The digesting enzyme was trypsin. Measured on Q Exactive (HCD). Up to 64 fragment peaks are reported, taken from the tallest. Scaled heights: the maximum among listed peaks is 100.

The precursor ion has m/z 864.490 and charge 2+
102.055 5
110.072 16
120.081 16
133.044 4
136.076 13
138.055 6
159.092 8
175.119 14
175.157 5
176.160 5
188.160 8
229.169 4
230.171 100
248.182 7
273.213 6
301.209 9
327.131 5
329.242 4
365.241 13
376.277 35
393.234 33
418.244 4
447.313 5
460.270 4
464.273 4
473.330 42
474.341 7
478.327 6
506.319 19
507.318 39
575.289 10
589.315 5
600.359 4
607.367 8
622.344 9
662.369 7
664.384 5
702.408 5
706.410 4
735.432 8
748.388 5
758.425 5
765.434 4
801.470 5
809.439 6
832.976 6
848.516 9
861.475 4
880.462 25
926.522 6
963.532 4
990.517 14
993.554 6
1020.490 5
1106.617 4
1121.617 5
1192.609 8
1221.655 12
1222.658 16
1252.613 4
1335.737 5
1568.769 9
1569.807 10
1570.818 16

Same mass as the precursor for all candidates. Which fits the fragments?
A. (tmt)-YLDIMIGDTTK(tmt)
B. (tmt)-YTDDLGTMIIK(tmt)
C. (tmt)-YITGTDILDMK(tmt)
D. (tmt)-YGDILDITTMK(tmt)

Choose C, (tmt)-YITGTDILDMK(tmt).

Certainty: 0.99
Ion assignments: [(376.277, "y1"), (507.318, "y2"), (622.344, "y3"), (735.432, "y4"), (848.516, "y5"), (963.532, "y6"), (1121.617, "y8"), (1222.658, "y9"), (1335.737, "y10"), (393.234, "b1"), (506.319, "b2"), (607.367, "b3"), (664.384, "b4"), (765.434, "b5"), (880.462, "b6"), (993.554, "b7"), (1106.617, "b8"), (1221.655, "b9"), (365.241, "a1"), (478.327, "a2"), (136.076, "Imm-Y"), (230.171, "whole tag")]